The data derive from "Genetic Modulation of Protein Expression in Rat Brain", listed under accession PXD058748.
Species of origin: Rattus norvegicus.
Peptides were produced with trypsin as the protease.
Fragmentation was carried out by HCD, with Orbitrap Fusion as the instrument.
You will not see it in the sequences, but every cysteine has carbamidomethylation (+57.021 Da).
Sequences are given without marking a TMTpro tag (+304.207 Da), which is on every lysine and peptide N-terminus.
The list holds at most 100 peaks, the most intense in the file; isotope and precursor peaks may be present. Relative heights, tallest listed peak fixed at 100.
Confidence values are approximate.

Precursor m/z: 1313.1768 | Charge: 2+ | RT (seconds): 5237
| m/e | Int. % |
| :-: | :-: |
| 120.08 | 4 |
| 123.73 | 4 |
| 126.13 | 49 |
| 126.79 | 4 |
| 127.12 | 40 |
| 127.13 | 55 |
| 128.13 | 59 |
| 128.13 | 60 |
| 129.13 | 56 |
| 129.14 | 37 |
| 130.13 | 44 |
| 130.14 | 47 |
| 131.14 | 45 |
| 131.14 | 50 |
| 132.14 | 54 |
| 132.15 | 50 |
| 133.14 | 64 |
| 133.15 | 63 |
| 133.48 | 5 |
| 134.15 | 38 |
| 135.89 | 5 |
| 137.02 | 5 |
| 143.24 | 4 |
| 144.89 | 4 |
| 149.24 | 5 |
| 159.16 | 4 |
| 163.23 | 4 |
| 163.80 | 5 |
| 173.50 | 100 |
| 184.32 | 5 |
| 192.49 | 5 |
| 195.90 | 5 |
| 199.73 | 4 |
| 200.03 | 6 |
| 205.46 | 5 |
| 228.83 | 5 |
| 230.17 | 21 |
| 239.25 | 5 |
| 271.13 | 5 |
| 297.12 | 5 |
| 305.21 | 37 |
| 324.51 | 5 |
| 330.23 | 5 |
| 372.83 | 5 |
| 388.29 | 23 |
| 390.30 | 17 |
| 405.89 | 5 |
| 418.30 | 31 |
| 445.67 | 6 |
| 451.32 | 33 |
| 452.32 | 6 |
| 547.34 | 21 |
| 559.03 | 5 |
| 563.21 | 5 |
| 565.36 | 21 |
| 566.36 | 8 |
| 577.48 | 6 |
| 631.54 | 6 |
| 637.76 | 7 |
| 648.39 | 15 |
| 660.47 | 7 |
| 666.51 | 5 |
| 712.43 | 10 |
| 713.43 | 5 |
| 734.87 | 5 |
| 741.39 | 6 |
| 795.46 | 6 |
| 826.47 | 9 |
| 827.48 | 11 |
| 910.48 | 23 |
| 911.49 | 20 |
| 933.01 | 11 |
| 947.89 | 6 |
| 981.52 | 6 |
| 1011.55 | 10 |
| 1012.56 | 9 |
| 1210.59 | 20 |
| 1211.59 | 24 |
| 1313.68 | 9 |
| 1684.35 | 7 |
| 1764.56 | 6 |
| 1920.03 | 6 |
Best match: LETFDANDLYQGQNFNK
Chance of being right: 0.99
Next best: n/a
Formula: C105[13C]14H179N25[15N]4O37
Calculated mass: 2624.3368 Da
Precursor mass error: +0.9 ppm
Explained intensity: 75%
Bond coverage: 12 of 16
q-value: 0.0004
From protein: Rho guanine nucleotide exchange factor 7 (Arhgef7, A0A8I6AP31)
Location: 151-167
Measured neutral mass: 2624.339 Da
Peaks accounted for:
120.08,immonium F
126.13,reporter
127.12,reporter
127.13,reporter
128.13,reporter
128.13,reporter
129.13,reporter
129.14,reporter
130.13,reporter
130.14,reporter
131.14,reporter
131.14,reporter
132.14,reporter
132.15,reporter
133.14,reporter
133.15,reporter
134.15,reporter
305.21,intact tag
390.30,a1
418.30,b1
451.32,y1
452.32,y1 isotope
547.34,b2
565.36,y2
566.36,y2 isotope
648.39,b3
712.43,y3
713.43,y3 isotope
795.46,b4
826.47,y4
910.48,b5
911.49,b5 isotope
981.52,b6
1011.55,y6
1012.56,y6 isotope
1210.59,b8
1211.59,b8 isotope